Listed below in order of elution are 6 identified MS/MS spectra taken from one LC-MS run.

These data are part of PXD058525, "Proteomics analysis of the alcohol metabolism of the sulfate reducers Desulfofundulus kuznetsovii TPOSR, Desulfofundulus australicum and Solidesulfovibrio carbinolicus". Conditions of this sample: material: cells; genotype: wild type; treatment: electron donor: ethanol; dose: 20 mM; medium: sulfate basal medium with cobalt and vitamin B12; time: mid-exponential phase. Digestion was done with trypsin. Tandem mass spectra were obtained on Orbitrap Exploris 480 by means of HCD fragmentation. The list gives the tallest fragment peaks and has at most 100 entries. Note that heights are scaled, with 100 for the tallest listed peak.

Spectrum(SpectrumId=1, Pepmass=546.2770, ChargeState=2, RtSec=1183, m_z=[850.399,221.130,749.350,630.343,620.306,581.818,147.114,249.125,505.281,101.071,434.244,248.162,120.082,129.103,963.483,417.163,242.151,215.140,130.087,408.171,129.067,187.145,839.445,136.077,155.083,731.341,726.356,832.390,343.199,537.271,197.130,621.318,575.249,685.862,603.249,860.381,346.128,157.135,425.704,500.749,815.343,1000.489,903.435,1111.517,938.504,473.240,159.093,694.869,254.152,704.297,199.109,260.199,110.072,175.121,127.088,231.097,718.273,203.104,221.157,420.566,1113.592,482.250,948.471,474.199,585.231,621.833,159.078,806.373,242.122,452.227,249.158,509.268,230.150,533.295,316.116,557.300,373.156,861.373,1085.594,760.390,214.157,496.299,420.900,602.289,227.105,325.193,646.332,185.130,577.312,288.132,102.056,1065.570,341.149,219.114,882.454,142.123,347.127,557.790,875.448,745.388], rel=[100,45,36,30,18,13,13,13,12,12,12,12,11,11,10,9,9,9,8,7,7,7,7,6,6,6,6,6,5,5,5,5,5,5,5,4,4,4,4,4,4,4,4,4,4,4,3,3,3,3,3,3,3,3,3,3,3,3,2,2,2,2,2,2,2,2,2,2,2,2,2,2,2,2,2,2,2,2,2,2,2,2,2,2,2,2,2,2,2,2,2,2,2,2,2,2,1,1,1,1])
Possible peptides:
* GAITEDAWTK | almost certain, 99%
Modifications: none | Formula: C48H74N12O17 | Bond coverage: 8 of 9 | Measured neutral mass: 1090.539 Da
Ion assignments:
m/z 101.07: a2
m/z 102.06: immonium E
m/z 129.07: b2
m/z 129.10: y1-H2O
m/z 130.09: y1-NH3
m/z 147.11: y1
m/z 157.14: internal AI-CO
m/z 159.09: immonium W
m/z 185.13: internal AI
m/z 187.15: internal IT-CO
m/z 197.13: internal IT-H2O
m/z 203.10: internal TE-CO
m/z 214.16: a3
m/z 215.14: internal IT
m/z 230.15: y2-H2O
m/z 231.10: internal TE
m/z 242.15: b3
m/z 248.16: y2
m/z 316.12: internal EDA
m/z 343.20: b4
m/z 346.13: internal TED
m/z 373.16: internal DAW
m/z 417.16: internal TEDA
m/z 425.70: y7 2+
m/z 434.24: y3
m/z 473.24: y8-H2O 2+
m/z 474.20: internal DAWT
m/z 482.25: y8 2+
m/z 505.28: y4
m/z 537.27: precursor-H2O 2+
m/z 620.31: y5
m/z 731.34: y6-H2O
m/z 749.35: y6
m/z 832.39: y7-H2O
m/z 850.40: y7
m/z 963.48: y8

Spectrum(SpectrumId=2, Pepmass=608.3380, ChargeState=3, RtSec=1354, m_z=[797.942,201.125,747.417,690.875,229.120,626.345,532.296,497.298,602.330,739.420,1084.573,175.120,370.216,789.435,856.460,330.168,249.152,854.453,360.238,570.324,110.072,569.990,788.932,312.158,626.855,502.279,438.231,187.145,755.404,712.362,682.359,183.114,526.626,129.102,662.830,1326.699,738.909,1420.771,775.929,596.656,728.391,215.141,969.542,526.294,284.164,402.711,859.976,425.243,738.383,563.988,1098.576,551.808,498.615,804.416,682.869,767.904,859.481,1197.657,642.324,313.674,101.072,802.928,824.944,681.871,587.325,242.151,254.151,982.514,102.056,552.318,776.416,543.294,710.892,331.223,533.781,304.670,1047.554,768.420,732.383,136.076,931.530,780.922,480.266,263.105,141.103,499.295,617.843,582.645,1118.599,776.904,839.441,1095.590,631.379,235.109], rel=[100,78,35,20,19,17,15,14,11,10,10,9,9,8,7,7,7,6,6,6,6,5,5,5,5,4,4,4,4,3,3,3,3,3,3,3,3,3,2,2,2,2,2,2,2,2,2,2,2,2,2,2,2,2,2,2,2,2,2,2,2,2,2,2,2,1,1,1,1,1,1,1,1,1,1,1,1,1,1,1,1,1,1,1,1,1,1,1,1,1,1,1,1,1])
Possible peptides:
* DLTIERLQDIEHGKR | highly likely, 90%
Modifications: none | Formula: C77H131N25O26 | Bond coverage: 12 of 14 | Measured neutral mass: 1821.992 Da
Ion assignments:
m/z 101.07: immonium Q
m/z 102.06: immonium E
m/z 110.07: immonium H
m/z 175.12: y1
m/z 187.15: internal LT-CO
m/z 201.13: a2
m/z 215.14: internal LT
m/z 229.12: b2
m/z 242.15: internal LQ
m/z 249.15: y4 2+
m/z 304.67: y5-H2O 2+
m/z 312.16: b3-H2O
m/z 313.67: y5 2+
m/z 330.17: b3
m/z 360.24: y3
m/z 370.22: y6 2+
m/z 425.24: b4-H2O
m/z 480.27: y4-NH3
m/z 497.30: y4
m/z 498.62: y12 3+
m/z 532.30: y13 3+
m/z 533.78: b9-H2O 2+
m/z 569.99: y14 3+
m/z 570.32: y14 3+ iso1
m/z 602.33: precursor-H2O 3+
m/z 617.84: y10-NH3 2+
m/z 626.35: y5
m/z 681.87: y11-H2O 2+
m/z 682.36: y11-NH3 2+
m/z 690.88: y11 2+
m/z 728.39: b6
m/z 732.38: b12 2+
m/z 738.91: y12-NH3 2+
m/z 739.42: y6
m/z 747.42: y12 2+
m/z 788.93: y13-H2O 2+
m/z 789.44: y13-NH3 2+
m/z 797.94: y13 2+
m/z 824.94: b14 2+
m/z 854.45: y7
m/z 969.54: b8
m/z 982.51: y8
m/z 1084.57: b9
m/z 1095.59: y9
m/z 1197.66: b10
m/z 1326.70: b11

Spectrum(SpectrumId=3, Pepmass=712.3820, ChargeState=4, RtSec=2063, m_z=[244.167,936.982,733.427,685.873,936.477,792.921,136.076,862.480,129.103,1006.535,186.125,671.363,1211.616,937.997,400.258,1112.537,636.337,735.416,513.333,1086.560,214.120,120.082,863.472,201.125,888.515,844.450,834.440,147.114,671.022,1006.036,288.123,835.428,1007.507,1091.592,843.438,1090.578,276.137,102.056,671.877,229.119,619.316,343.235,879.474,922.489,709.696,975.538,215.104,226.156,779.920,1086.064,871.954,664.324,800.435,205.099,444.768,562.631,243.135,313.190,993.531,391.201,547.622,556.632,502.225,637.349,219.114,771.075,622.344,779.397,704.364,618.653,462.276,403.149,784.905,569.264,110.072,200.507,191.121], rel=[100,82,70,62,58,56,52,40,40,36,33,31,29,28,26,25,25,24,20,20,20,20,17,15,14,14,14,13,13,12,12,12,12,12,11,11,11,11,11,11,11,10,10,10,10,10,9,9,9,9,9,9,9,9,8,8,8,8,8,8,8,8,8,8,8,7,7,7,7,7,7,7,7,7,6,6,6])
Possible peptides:
* KLVEGKEPEGGFVVDTADLEGYLGVPK | almost certain, 99%
Modifications: none | Formula: C129H204N30O42 | Bond coverage: 15 of 26 | Measured neutral mass: 2845.499 Da
Ion assignments:
m/z 102.06: immonium E
m/z 120.08: immonium F
m/z 129.10: y1-H2O
m/z 136.08: immonium Y
m/z 147.11: y1
m/z 186.13: internal GK
m/z 201.13: internal VE-CO
m/z 205.10: internal GF
m/z 215.10: internal VD
m/z 226.16: y2-H2O
m/z 229.12: internal VE
m/z 243.14: internal LE
m/z 244.17: y2
m/z 288.12: internal DTA
m/z 343.24: y3
m/z 391.20: internal GYLG
m/z 400.26: y4
m/z 403.15: internal DTAD
m/z 513.33: y5
m/z 562.63: b16 3+
m/z 636.34: b12 2+
m/z 685.87: b13 2+
m/z 733.43: y7
m/z 735.42: b14 2+
m/z 792.92: b15 2+
m/z 834.44: b16-H2O 2+
m/z 835.43: b24 3+
m/z 843.44: b16 2+
m/z 844.45: y8-H2O
m/z 862.48: y8
m/z 936.48: b18 2+
m/z 936.98: b18 2+ iso1
m/z 975.54: y9
m/z 993.53: b9-NH3
m/z 1086.06: b21 2+
m/z 1086.56: b21 2+ iso1
m/z 1090.58: y10

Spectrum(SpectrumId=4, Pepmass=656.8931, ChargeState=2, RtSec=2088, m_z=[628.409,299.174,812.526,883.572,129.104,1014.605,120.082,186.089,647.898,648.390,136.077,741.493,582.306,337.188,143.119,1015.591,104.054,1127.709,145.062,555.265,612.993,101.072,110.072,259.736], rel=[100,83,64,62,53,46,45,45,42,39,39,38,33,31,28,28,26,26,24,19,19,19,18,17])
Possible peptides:
* QGLMAALPALVTK | almost certain, 99%
Modifications: none | Formula: C59H105N15O16S | Bond coverage: 6 of 12 | Measured neutral mass: 1311.772 Da
Ion assignments:
m/z 101.07: a1
m/z 104.05: immonium M
m/z 129.10: y1-H2O
m/z 186.09: b2
m/z 299.17: b3
m/z 555.27: b6-NH3
m/z 628.41: y6
m/z 741.49: y7
m/z 812.53: y8
m/z 883.57: y9
m/z 1014.61: y10

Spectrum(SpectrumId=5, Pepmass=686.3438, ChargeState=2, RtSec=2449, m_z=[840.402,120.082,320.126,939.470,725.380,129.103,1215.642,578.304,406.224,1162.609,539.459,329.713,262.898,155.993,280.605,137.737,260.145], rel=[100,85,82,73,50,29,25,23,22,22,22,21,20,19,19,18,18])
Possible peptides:
* FGDLVDFFGAQR | highly likely, 90%
Modifications: none | Formula: C64H90N16O18 | Bond coverage: 5 of 11 | Measured neutral mass: 1370.673 Da
Ion assignments:
m/z 120.08: immonium F
m/z 320.13: b3
m/z 578.30: y5
m/z 725.38: y6
m/z 840.40: y7
m/z 939.47: y8

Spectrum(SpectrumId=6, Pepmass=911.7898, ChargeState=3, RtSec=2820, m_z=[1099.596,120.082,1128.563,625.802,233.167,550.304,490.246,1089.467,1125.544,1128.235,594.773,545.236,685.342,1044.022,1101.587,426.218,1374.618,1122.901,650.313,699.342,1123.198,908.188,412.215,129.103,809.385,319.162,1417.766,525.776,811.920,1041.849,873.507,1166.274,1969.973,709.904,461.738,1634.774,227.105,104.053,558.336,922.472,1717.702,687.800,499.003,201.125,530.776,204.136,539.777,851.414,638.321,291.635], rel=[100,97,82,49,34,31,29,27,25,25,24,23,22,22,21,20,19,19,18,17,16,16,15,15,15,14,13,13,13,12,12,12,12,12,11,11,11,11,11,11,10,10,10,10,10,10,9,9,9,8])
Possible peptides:
* HGATAVMEYEVEGFLPEAMLNGLVR | highly likely, 90%
Modifications: none | Formula: C121H189N31O37S2 | Bond coverage: 6 of 24 | Measured neutral mass: 2732.348 Da
Ion assignments:
m/z 104.05: immonium M
m/z 120.08: immonium F
m/z 545.24: b10 2+
m/z 550.30: y10 2+
m/z 558.34: y5
m/z 594.77: b11 2+
m/z 650.31: b7-H2O
m/z 687.80: b13 2+
m/z 873.51: y8
m/z 1089.47: b10
m/z 1099.60: y10
m/z 1374.62: b13
m/z 1634.77: b15